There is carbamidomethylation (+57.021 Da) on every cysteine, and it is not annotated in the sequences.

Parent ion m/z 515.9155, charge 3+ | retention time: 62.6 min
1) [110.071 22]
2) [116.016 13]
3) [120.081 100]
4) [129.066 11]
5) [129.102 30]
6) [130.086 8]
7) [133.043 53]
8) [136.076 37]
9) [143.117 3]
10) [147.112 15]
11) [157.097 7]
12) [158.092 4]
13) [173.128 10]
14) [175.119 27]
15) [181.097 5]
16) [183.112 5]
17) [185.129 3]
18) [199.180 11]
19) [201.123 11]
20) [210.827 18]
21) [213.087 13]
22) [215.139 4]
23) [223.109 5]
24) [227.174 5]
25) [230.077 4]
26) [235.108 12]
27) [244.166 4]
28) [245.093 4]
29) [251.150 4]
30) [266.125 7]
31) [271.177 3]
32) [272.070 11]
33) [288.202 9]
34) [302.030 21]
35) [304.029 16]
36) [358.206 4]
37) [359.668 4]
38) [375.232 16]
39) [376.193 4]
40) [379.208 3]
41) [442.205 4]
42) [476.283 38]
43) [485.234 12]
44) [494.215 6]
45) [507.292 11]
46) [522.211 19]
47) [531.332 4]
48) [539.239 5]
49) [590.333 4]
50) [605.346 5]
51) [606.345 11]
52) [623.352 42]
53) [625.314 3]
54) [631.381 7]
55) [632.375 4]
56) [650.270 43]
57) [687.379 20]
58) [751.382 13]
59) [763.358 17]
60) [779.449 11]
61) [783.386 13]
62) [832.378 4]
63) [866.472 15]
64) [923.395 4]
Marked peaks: 175.119 (y1 +R) | 288.202 (y2 +L) | 375.232 (y3 +S) | 476.283 (y4 +T) | 623.352 (y5 +F) | 783.386 (y6 +C) | 272.070 (b2 +(pyro)-QC) | 522.211 (b4 +IH) | 650.270 (b5 +Q) | 763.358 (b6 +L) | 923.395 (b7 +C) | 158.092 (y1-17) | 271.177 (y2-17) | 358.206 (y3-17) | 605.346 (y5-18) | 494.215 (a4) | 173.128 (internal SL-28) | 183.112 (internal SL-18) | 201.123 (internal SL) | 251.150 (internal IH) | 266.125 (internal HQ) | 379.208 (internal IHQ) | 539.239 (internal CIHQ) | 110.071 (imm. H) | 120.081 (imm. F) | 133.043 (imm. C(cam))
Best candidate: (pyro)-QCIHQLCFTSLR - 0.99
Modifications: cyclisation to pyroglutamate on the N-terminus
Theoretical neutral mass: 1544.7228 Da
Precursor error: +1.2 ppm
Explained intensity: 56%
Backbone bonds with an ion: 9 of 11
From protein: Microfibrillar-associated protein 5 (MFAP5, Q13361)
Protein positions: 103-114
Protein's organism: Homo sapiens
Order not fixed by the main ion series: Q1-C2, I3-H4

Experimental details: Sample source (organism): Homo sapiens. Sample details: material: aortic valve leaflet; extract: 4 M guanidine hydrochloride extract (core matrisome), deglycosylated. The protein sample was treated with trypsin for digestion. These are HCD spectra acquired on Q Exactive HF.